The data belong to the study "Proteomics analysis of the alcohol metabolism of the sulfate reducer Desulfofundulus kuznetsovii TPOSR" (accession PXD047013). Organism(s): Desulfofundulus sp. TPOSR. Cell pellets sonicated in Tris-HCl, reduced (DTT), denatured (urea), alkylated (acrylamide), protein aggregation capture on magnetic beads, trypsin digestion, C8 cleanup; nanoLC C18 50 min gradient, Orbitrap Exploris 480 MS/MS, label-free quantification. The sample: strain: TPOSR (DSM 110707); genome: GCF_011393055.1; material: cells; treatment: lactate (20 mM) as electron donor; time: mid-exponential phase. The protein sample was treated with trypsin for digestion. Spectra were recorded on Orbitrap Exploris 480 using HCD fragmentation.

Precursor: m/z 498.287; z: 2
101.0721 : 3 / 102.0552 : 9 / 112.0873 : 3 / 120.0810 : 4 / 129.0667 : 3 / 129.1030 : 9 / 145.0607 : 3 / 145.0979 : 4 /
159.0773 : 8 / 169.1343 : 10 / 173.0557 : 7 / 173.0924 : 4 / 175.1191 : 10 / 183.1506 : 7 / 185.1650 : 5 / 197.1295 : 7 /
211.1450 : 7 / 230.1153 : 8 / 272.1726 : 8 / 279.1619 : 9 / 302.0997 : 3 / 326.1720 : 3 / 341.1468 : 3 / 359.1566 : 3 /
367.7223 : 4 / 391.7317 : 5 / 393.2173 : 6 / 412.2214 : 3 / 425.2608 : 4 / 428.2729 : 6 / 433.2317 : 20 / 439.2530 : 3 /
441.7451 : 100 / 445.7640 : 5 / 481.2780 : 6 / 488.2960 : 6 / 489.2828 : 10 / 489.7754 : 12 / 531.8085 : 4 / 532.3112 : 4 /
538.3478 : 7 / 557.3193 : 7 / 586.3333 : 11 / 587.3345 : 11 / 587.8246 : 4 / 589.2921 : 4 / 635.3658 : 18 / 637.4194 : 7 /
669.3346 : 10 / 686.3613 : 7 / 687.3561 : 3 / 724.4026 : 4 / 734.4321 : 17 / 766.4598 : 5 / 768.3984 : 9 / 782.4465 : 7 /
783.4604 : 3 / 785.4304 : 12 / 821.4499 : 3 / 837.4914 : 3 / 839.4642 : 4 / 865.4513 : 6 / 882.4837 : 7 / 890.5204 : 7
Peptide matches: {"TGAEVLIHR": "99%"}
Elemental formula: C43H74N14O13
Monoisotopic mass: 994.5560 Da
Cleavages seen: 6 of 8
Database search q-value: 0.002
Protein: Glyoxylase, beta-lactamase superfamily II (SAMN02745219_02307, A0A1M6IEQ9)
Residues: 72-80
Measured neutral mass: 994.559 Da
Specificity: one end was not made by the enzyme
Peak assignments:
489.7754  p-NH3++
489.2828  p-H2O++
175.1191  y1
102.0552  immonium E
230.1153  b3
159.0773  b2
538.3478  y4
637.4194  y5
766.4598  y6
425.2608  y3
837.4914  y7
439.2530  y8-NH3++
112.0873  immonium R-NH3
821.4499  b8
341.1468  b4-H2O
359.1566  b4